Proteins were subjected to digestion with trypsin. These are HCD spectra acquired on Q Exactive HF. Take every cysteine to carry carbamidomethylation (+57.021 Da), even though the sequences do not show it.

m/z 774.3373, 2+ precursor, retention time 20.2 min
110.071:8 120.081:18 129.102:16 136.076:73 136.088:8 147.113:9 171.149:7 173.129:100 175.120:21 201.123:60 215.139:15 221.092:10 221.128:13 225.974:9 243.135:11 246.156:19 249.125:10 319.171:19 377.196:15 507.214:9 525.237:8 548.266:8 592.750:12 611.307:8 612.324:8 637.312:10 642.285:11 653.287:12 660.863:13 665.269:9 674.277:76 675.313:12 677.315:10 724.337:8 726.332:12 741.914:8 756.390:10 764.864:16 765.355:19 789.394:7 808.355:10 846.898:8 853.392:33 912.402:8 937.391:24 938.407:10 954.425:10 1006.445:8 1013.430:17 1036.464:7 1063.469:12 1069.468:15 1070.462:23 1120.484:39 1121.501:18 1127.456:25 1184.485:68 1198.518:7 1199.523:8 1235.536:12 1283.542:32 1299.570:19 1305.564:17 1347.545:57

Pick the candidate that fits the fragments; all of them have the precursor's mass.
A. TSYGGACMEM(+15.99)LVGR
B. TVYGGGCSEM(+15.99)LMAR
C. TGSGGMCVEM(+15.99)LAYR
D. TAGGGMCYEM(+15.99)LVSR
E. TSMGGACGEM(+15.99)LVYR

Answer: B
b and y ions that find a matching peak: 1 for A, 14 for B, 1 for C, 1 for D and 1 for E.

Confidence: high
Marked peaks:
ion	m/z
immonium Y	136.08
a2	173.13
y1	175.12
b2	201.12
int(YG)	221.09
y2	246.16
y3	377.20
y8++	507.21
y11++	592.75
y5	637.31
y12-H2O++	665.27
y12++	674.28
y7-CH4SO	789.39
y7	853.39
y9-CH4SO	1006.45
y8	1013.43
y10-CH4SO	1063.47
y9	1070.46
y11-CH4SO	1120.48
y10	1127.46
y11	1184.49
y12-CH4SO	1283.54
y12	1347.55
Further peaks fit a co-eluting peptide: FTTEDEVDYTAEK [z=2] - y1 147.11, b2 249.13, y5 611.31, y6 726.33, y9 1069.47, y10 1198.52